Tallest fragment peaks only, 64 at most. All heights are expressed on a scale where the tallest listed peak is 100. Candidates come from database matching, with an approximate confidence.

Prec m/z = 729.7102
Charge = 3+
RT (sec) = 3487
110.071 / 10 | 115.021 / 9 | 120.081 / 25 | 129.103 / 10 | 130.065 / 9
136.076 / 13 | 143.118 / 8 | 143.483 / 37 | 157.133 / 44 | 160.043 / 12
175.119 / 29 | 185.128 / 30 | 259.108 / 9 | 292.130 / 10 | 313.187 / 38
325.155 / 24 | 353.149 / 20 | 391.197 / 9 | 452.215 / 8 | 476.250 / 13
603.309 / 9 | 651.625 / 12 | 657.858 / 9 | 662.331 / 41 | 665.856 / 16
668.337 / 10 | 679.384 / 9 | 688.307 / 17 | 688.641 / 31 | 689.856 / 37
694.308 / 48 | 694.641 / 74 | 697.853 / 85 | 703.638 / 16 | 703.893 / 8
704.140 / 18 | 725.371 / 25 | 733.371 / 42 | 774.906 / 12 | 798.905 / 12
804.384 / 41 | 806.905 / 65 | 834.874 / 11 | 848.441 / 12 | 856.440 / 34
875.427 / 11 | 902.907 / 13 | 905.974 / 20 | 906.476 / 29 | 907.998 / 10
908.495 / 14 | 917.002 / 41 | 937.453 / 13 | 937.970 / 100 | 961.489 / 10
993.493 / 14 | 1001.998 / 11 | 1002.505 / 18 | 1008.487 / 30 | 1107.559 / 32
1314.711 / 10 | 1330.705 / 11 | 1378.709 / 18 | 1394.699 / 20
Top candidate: AIQYVFAPDVM(diox)EKDFLLR (40%)
Observed mass: 2186.109 Da
Labelled peaks:
* 120.08 = F immonium
* 136.08 = Y immonium
* 157.13 = a2
* 175.12 = y1
* 185.13 = b2
* 313.19 = b3
* 391.20 = int. QYV
* 476.25 = b4
* 668.34 = y16^3
* 697.85 = y11^2
* 733.37 = y12^2
* 806.91 = y13^2
* 856.44 = y14^2
* 937.97 = y15^2
* 993.49 = y16-NH3^2
* 1002.00 = y16^2
* 1002.51 = y16^2 M+1
* 1394.70 = y11

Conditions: The specimen is from Caenorhabditis elegans. Conditions of this sample: treatment: BS3 cross-linking; dose: 0.5 mM BS3; extract: in-gel trypsin digest of cross-linked bands. Enzyme: trypsin. Analysis was carried out on Orbitrap Ascend.